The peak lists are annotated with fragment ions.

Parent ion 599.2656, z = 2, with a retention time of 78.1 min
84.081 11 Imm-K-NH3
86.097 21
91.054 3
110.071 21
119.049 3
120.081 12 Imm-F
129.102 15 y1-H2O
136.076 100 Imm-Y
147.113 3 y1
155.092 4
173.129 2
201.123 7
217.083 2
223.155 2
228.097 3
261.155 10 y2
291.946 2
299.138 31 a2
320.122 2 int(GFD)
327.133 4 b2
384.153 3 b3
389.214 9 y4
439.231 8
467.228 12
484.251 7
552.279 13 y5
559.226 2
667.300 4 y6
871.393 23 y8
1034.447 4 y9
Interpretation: YYGFDYGANK
Confidence: 0.99
Mods: none
Molecular formula: C57H72N12O17
Mass error: +2.3 ppm
Intensity explained: 71%
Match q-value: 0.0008
Taxon: Plasmodium berghei
Cleavage: one end was not made by the enzyme

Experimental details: Proteolytic enzyme: trypsin. Which instrument? Q Exactive Plus.